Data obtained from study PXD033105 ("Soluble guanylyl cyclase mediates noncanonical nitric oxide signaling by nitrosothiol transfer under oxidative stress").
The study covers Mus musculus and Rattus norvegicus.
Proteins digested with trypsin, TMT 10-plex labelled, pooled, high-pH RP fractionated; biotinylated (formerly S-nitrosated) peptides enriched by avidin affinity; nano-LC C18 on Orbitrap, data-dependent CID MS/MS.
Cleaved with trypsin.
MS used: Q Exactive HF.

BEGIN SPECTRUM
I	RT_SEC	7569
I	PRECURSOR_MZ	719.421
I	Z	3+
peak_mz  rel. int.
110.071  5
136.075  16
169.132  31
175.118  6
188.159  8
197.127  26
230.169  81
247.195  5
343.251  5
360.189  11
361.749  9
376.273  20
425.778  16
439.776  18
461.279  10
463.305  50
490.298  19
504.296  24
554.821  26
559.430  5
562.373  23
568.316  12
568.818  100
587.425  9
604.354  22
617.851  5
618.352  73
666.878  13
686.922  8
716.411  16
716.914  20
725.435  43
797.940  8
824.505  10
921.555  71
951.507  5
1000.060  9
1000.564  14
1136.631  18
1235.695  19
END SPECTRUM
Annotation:
m/z 376.273: y1 +K(tmt)
m/z 463.305: y2 +S
m/z 562.373: y3 +V
m/z 725.435: y4 +Y
m/z 824.505: y5 +V
m/z 921.555: y6 +P
m/z 461.279: y6^2+
m/z 587.425: b1 +(tmt)-K(tmt)
m/z 439.776: b3^2+ +YQ
m/z 504.296: b4^2+ +E
m/z 1136.631: b5 +E
m/z 568.818: b5^2+
m/z 1235.695: b6 +V
m/z 618.352: b6^2+
m/z 666.878: b7^2+ +P
m/z 716.411: b8^2+ +V
m/z 797.940: b9^2+ +Y
m/z 559.430: a1
m/z 169.132: internal VP-CO
m/z 197.127: internal VP
m/z 360.189: internal PVY
m/z 136.075: immonium Y
m/z 230.169: cleaved tag
m/z 716.914: b8^2+ isotope
Assignment: (tmt)-K(tmt)YQEEVPVYVSK(tmt) (prob. 0.99)
Mods: a TMT 6/10/11-plex tag on the N-terminus, a TMT 6/10/11-plex tag on K1 and a TMT 6/10/11-plex tag on K12; Backbone bonds with an ion: 10 of 11; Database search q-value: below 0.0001; Neutral mass: 2155.241 Da; Stretches of unproven order: Y2-Q3